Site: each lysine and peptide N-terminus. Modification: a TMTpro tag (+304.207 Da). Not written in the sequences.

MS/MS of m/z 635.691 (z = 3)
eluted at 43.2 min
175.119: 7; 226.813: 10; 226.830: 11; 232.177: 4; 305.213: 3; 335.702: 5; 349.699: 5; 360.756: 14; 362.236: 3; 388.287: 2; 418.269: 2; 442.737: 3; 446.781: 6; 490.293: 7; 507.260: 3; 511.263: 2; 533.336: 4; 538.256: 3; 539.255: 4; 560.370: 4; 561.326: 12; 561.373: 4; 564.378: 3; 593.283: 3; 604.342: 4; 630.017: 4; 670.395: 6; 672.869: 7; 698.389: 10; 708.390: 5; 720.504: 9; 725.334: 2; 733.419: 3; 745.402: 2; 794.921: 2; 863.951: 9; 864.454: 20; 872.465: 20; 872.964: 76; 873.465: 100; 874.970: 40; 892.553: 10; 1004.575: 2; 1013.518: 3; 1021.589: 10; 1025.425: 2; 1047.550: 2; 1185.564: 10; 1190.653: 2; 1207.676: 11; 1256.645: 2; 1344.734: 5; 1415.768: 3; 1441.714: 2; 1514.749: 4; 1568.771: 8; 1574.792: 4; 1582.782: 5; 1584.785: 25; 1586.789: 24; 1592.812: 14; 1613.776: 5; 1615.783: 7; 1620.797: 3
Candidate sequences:
1. GQAHWEGDIKR (confidence 99%)
Modified residues: only the fixed ones
Molecular formula: C72[13C]14H135N21[15N]4O23
Theoretical neutral mass: 1904.0514 Da
Cleavages seen: 9 of 10
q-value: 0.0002
Residues whose order the peaks leave open: I9-K10
Peak identities: y1 at 175.119, y3 at 720.504, y3 2+ at 360.756, y4 2+ at 418.269, y5 at 892.553, y5 2+ at 446.781, y6 at 1021.589, y7 at 1207.676, y7 2+ at 604.342, y8 at 1344.734, y8 2+ at 672.869, y9 at 1415.768, y9 2+ at 708.390, b1 at 362.236, b2 at 490.293, b3 at 561.326, b4 at 698.389, b4 2+ at 349.699, b5 2+ at 442.737, b6 at 1013.518, b6 2+ at 507.260, b8 at 1185.564, b8 2+ at 593.283, y6-NH3 at 1004.575, y7-NH3 at 1190.653, a3 at 533.336, a4 at 670.395, precursor-NH3 3+ at 630.017, tag ion at 305.213

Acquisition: The enzyme used for digestion was trypsin. MS/MS acquired on Orbitrap Fusion Lumos.